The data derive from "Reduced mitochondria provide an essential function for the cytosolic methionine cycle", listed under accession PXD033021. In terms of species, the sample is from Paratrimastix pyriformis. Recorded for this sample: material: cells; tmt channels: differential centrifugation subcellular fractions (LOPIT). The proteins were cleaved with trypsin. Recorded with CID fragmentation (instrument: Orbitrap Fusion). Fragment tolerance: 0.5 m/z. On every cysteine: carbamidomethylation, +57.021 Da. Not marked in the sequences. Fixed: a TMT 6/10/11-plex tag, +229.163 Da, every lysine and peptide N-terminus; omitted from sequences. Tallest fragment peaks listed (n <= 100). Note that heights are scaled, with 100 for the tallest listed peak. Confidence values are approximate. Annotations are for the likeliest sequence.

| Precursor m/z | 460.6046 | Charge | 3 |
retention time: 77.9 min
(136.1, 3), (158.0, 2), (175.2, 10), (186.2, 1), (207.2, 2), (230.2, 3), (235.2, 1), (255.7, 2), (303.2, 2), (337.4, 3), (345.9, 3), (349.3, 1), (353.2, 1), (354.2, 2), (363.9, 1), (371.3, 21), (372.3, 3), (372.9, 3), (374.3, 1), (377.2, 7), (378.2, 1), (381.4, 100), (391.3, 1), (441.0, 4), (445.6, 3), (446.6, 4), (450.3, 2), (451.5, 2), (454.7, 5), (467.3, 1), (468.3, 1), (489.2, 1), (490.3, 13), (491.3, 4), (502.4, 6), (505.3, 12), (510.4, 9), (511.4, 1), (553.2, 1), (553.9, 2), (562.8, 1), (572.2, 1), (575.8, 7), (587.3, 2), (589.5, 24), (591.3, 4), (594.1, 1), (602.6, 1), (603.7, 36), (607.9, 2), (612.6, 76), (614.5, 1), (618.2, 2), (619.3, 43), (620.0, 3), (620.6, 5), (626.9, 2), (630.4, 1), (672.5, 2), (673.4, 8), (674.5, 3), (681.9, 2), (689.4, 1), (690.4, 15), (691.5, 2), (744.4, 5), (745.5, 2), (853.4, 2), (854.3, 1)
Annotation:
y1 +R 175.2
y3 +PV 371.3
y6++ +AYR 381.4
y8++ +LE 502.4
b1 +F 377.2
b2 +L 490.3
b3 +E 619.3
b6++ +AYR 505.3
b7++ +P 553.9
b8++ +V 603.7
y3-NH3 354.2
y4-NH3 510.4
y5-NH3 673.4
y6-NH3 744.4
a3 591.3
y5 or b4 690.4
Imm-Y 136.1
y3 isotope 372.3
b1 isotope 378.2
b2 isotope 491.3
y4-NH3 isotope 511.4
y5-NH3 isotope 674.5
y6-NH3 isotope 745.5
Shortlist:
* FLEAYRPVR - confident
Molecular formula: C62[13C]4H103N16[15N]O15
Calculated mass: 1378.7924 Da
Matched intensity: 61%
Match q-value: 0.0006
Species: Paratrimastix pyriformis
Measured neutral mass: 1378.792 Da
Termini: one end was not made by the enzyme